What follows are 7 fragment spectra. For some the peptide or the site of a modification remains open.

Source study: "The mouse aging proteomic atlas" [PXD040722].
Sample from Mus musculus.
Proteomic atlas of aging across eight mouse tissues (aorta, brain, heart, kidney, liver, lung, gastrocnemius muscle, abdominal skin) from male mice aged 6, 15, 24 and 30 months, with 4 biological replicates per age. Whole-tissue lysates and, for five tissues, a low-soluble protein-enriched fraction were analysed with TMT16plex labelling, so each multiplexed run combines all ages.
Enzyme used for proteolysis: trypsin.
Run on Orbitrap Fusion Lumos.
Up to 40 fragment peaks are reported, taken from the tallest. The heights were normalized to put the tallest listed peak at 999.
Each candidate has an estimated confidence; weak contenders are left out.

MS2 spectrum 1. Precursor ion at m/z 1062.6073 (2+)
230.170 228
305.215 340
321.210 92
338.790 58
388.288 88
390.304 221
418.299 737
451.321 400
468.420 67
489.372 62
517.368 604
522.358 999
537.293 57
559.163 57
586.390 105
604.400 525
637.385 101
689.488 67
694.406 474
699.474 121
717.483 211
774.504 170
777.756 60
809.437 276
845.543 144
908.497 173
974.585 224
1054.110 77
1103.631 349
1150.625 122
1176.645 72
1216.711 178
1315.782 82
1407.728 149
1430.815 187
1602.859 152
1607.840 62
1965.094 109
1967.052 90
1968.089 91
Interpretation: (tmtpro)-LVSIGAEEIVDGN(deam)AK(tmtpro)
Estimated confidence: 99%
Fragment assignments:
230.170 228 ?
305.215 340 cleaved tag
321.210 92 ?
338.790 58 ?
388.288 88 ?
390.304 221 a(1)
418.299 737 b(1)
451.321 400 y(1)
468.420 67 ?
489.372 62 a(2)
517.368 604 b(2)
522.358 999 y(2)
537.293 57 ?
559.163 57 ?
586.390 105 b(3)-H2O
604.400 525 b(3)
637.385 101 y(3)
689.488 67 a(4)
694.406 474 y(4)
699.474 121 b(4)-H2O
717.483 211 b(4)
774.504 170 b(5)
777.756 60 ?
809.437 276 y(5)
845.543 144 b(6)
908.497 173 y(6)
974.585 224 b(7)
1054.110 77 ?
1103.631 349 b(8)
1150.625 122 y(8)
1176.645 72 ?
1216.711 178 b(9)
1315.782 82 b(10)
1407.728 149 y(11)
1430.815 187 b(11)
1602.859 152 b(13)
1607.840 62 y(13)
1965.094 109 ?
1967.052 90 ?
1968.089 91 ?

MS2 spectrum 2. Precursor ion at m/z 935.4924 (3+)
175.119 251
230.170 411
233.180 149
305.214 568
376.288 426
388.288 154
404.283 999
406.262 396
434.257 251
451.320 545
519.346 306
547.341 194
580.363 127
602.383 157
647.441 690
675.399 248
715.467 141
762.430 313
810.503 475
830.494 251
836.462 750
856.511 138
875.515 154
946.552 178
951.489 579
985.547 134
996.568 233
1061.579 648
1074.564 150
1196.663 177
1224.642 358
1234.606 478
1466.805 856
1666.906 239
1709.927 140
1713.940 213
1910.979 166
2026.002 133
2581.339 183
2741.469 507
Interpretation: (tmtpro)-TLM(ox)LN(deam)EDK(tmtpro)PADDYSAVLQR
Estimated confidence: 95%
Fragment assignments:
175.119 251 y(1)
230.170 411 ?
233.180 149 ?
305.214 568 cleaved tag
376.288 426 ?
388.288 154 ?
404.283 999 ?
406.262 396 b(1)
434.257 251 ?
451.320 545 ?
519.346 306 b(2)
547.341 194 ?
580.363 127 ?
602.383 157 b(3)-CH4SO
647.441 690 ?
675.399 248 ?
715.467 141 b(4)-CH4SO
762.430 313 ?
810.503 475 ?
830.494 251 b(5)-CH4SO
836.462 750 y(7)
856.511 138 ?
875.515 154 ?
946.552 178 ?
951.489 579 y(8)
985.547 134 ?
996.568 233 ?
1061.579 648 ?
1074.564 150 b(7)-CH4SO
1196.663 177 ?
1224.642 358 ?
1234.606 478 y(11)
1466.805 856 ?
1666.906 239 y(12)
1709.927 140 ?
1713.940 213 ?
1910.979 166 y(14)
2026.002 133 y(15)
2581.339 183 ?
2741.469 507 ?

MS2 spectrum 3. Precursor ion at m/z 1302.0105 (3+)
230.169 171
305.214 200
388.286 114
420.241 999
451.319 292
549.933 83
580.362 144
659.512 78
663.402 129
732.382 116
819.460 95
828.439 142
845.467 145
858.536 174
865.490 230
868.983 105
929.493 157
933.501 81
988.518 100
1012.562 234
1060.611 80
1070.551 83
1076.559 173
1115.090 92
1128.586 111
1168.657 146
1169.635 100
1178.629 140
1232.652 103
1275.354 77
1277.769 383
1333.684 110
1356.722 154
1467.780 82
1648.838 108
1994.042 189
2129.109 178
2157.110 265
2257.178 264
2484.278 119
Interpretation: (tmtpro)-DPTNIK(tmtpro)W(ox)GEAGAEYVVESTGVFTTM(ox)EK(tmtpro)
Estimated confidence: 70%
Fragment assignments:
230.169 171 ?
305.214 200 cleaved tag
388.286 114 ?
420.241 999 b(1)
451.319 292 y(1)
549.933 83 ?
580.362 144 y(2)
659.512 78 ?
663.402 129 y(3)-CH4SO
732.382 116 b(4)
819.460 95 ?
828.439 142 y(4)
845.467 145 b(5)
858.536 174 internal-PTNIK(tmtpro)
865.490 230 y(5)-CH4SO
868.983 105 b(10)^2
929.493 157 y(5)
933.501 81 ?
988.518 100 b(13)-H2O^2
1012.562 234 y(6)-CH4SO
1060.611 80 internal-PTNIK(tmtpro)W(ox)
1070.551 83 b(14)-NH3^2
1076.559 173 y(6)
1115.090 92 ?
1128.586 111 b(15)^2
1168.657 146 y(8)-CH4SO
1169.635 100 ?
1178.629 140 ?
1232.652 103 y(8)
1275.354 77 ?
1277.769 383 b(6)
1333.684 110 ?
1356.722 154 y(10)-CH4SO
1467.780 82 ?
1648.838 108 y(12)
1994.042 189 b(13)
2129.109 178 a(14)
2157.110 265 b(14)
2257.178 264 ?
2484.278 119 b(17)

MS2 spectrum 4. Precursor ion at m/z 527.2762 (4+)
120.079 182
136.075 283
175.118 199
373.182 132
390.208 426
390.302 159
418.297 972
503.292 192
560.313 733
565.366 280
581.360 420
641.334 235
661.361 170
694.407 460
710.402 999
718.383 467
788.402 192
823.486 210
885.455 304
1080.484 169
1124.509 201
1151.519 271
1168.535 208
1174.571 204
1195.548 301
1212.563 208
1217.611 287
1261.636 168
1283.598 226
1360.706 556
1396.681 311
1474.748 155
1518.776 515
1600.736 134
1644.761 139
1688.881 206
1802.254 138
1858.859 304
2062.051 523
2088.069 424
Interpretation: unknown

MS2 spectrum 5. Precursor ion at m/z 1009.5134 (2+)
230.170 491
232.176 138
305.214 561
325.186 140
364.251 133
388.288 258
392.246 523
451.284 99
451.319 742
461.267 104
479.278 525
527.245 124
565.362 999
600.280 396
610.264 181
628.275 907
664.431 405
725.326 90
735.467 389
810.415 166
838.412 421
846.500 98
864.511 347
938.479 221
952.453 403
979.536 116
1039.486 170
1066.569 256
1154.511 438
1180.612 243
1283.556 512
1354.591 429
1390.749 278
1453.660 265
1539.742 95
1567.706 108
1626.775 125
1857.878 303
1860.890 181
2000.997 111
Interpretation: [+304.2071]-SSC[+45.9877]PLNSDEAVNK[+304.2071]
Estimated confidence: 90%
Fragment assignments:
230.170 491 ?
232.176 138 ?
305.214 561 cleaved tag
325.186 140 internal-PLN
364.251 133 a(1)
388.288 258 ?
392.246 523 b(1)
451.284 99 a(2)
451.319 742 y(1)
461.267 104 b(2)-H2O
479.278 525 b(2)
527.245 124 internal-PLNSD
565.362 999 y(2)
600.280 396 a(3)
610.264 181 b(3)-H2O
628.275 907 b(3)
664.431 405 y(3)
725.326 90 b(4)
735.467 389 y(4)
810.415 166 a(5)
838.412 421 b(5)
846.500 98 y(5)-H2O
864.511 347 y(5)
938.479 221 ?
952.453 403 b(6)
979.536 116 y(6)
1039.486 170 b(7)
1066.569 256 y(7)
1154.511 438 b(8)
1180.612 243 y(8)
1283.556 512 b(9)
1354.591 429 b(10)
1390.749 278 y(10)
1453.660 265 b(11)
1539.742 95 y(11)
1567.706 108 b(12)
1626.775 125 y(12)
1857.878 303 ?
1860.890 181 ?
2000.997 111 ?

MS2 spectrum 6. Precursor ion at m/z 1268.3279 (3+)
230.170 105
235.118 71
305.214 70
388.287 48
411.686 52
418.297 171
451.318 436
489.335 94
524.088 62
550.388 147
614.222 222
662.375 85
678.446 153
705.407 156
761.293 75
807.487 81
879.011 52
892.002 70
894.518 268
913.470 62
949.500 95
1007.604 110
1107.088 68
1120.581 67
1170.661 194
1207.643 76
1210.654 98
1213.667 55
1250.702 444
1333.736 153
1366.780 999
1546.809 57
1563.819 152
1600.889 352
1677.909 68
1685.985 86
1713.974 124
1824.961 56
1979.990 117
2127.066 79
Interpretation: [+304.2071]-LATDK[+304.2071]NDPHLC[+47.9847]DFIETYYLSEQVK[+304.2071]
Estimated confidence: 40%
Fragment assignments:
230.170 105 ?
235.118 71 internal-PH
305.214 70 cleaved tag
388.287 48 ?
411.686 52 ?
418.297 171 b(1)
451.318 436 y(1)
489.335 94 b(2)
524.088 62 ?
550.388 147 y(2)
614.222 222 internal-PHLC[+47.9847]D
662.375 85 internal-DK[+304.2071]N
678.446 153 y(3)
705.407 156 b(4)
761.293 75 internal-PHLC[+47.9847]DF
807.487 81 y(4)
879.011 52 ?
892.002 70 ?
894.518 268 y(5)
913.470 62 ?
949.500 95 ?
1007.604 110 y(6)
1107.088 68 ?
1120.581 67 b(14)^2
1170.661 194 y(7)
1207.643 76 ?
1210.654 98 ?
1213.667 55 ?
1250.702 444 ?
1333.736 153 y(8)
1366.780 999 b(7)
1546.809 57 ?
1563.819 152 y(10)
1600.889 352 b(9)
1677.909 68 ?
1685.985 86 a(10)
1713.974 124 b(10)
1824.961 56 ?
1979.990 117 b(12)
2127.066 79 b(13)

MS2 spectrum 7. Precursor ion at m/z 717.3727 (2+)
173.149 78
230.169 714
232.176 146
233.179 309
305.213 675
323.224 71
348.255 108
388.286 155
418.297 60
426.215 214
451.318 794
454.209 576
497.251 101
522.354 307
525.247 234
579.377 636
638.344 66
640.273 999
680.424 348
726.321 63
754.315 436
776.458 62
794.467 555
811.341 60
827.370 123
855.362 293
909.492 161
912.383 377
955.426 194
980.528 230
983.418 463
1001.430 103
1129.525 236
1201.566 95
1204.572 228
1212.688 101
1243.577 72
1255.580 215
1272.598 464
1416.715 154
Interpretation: [+304.2071]-C[+45.9877]ADNTGAK[+304.2071]
Estimated confidence: 90%
Fragment assignments:
173.149 78 ?
230.169 714 ?
232.176 146 ?
233.179 309 ?
305.213 675 cleaved tag
323.224 71 ?
348.255 108 ?
388.286 155 ?
418.297 60 ?
426.215 214 a(1)
451.318 794 y(1)
454.209 576 b(1)
497.251 101 a(2)
522.354 307 y(2)
525.247 234 b(2)
579.377 636 y(3)
638.344 66 ?
640.273 999 b(3)
680.424 348 y(4)
726.321 63 a(4)
754.315 436 b(4)
776.458 62 y(5)-H2O
794.467 555 y(5)
811.341 60 ?
827.370 123 a(5)
855.362 293 b(5)
909.492 161 y(6)
912.383 377 b(6)
955.426 194 a(7)
980.528 230 y(7)
983.418 463 b(7)
1001.430 103 ?
1129.525 236 ?
1201.566 95 ?
1204.572 228 ?
1212.688 101 ?
1243.577 72 ?
1255.580 215 ?
1272.598 464 ?
1416.715 154 ?